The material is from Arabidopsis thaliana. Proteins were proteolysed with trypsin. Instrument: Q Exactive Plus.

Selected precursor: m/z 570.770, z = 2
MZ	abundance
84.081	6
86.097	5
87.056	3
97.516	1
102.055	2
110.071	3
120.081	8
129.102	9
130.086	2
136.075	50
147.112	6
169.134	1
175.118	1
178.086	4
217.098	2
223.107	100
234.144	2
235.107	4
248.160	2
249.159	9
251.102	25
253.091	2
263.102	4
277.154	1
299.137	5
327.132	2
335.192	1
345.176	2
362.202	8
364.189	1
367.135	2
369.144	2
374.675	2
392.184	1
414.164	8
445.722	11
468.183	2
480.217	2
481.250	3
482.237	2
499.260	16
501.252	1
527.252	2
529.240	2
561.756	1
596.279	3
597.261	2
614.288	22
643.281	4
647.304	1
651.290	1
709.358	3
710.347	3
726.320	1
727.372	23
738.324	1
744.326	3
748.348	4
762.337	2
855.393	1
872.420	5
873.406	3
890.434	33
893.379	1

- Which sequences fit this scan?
  SYYIDHNTK [near certain, 99%]

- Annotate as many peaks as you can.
  223.107 a2, 136.075 imm(Y), 890.434 y7, 251.102 b2, 727.372 y6, 614.288 y5, 499.260 y4, 445.722 y7²⁺, 249.159 internal YI-CO, 129.102 y1-H2O, 414.164 b3, 362.202 y3, 84.081 imm(K-NH3), 147.112 y1, 86.097 imm(L/I), 872.420 y7-H2O, 299.137 y5-NH3²⁺, 110.071 imm(H), 873.406 y7-NH3, 596.279 y5-H2O, 87.056 imm(N), 709.358 y6-H2O, 481.250 y4-H2O, 710.347 y6-NH3, 130.086 y1-NH3, 527.252 b4, 253.091 internal DH, 248.160 y2, 480.217 internal IDHN, 529.240 internal YIDH, 468.183 internal DHNT, 367.135 internal DHN, 327.132 internal YY, 597.261 y5-NH3, 482.237 y4-NH3, 345.176 y3-NH3, 277.154 internal YI, 364.189 y6²⁺, 893.379 b7

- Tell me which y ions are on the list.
  y1, y2, y3, y4, y5, y6 and y7.

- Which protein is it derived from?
  Probable phosphoinositide phosphatase SAC9 (SAC9, Q7XZU0), residues 525 to 533; number of other genes with the same peptide: 4.

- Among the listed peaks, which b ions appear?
  b2, b3, b4 and b7.

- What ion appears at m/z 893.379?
  Identity of m/z 893.379: b7 - the first 7 residues (SYYIDHN), charge 1+.